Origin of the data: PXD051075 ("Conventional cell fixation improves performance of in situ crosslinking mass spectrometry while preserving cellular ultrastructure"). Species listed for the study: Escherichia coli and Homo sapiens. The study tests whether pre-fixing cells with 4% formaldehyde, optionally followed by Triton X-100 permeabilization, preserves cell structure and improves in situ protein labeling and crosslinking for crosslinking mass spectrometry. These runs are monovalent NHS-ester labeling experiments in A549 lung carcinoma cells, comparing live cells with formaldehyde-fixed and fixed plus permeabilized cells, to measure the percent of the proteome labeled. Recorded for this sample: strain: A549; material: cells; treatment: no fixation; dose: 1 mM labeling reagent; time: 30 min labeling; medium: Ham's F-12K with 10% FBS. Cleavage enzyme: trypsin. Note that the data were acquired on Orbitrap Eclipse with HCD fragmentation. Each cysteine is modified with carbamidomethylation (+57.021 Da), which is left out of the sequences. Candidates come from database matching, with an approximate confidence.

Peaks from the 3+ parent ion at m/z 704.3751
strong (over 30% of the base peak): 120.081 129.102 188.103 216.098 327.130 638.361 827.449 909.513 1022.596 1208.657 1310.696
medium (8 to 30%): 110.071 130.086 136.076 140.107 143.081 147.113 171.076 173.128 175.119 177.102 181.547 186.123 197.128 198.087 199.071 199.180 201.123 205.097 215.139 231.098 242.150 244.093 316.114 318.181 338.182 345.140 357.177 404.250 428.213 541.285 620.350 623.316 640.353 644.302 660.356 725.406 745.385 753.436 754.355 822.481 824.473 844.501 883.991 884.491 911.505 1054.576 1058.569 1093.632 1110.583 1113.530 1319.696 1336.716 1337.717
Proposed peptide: NTEIGFLQDALSK[Propionyl]PHGTVK (90%)
Formula: C94H151N25O30
Theoretical neutral mass: 2110.1059 Da
Backbone bonds with an ion: 13 of 18
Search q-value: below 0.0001
Source protein: Aspartate--tRNA ligase, mitochondrial (DARS2, Q6PI48)
Species: Homo sapiens
Observed mass: 2110.103 Da
Stretches of unproven order: N1-T2, G5-F6, P14-H15, G16-V18
Fragment assignments:
110.071: imm H
120.081: imm F
129.102: y1-18
130.086: y1-17
147.113: y1
173.128: int LS-28
177.102: int GF-28
188.103: a2
198.087: b2-18
199.071: b2-17
201.123: int LS
205.097: int GF
216.098: b2
231.098: int TE
242.150: int LQ
244.093: int QD
318.181: int IGF
327.130: b3-18
345.140: b3
357.177: int LQD
404.250: y4
428.213: int LQDA
620.350: y6-18
638.361: y6
644.302: b6-18
660.356: y12-17^2+
725.406: y13^2+
822.481: y7
827.449: y15^2+
883.991: y16^2+
884.491: y16^2+ iso1
909.513: y8
1022.596: y9
1093.632: y10
1208.657: y11
1319.696: y12-17
1336.716: y12
1337.717: y12 iso1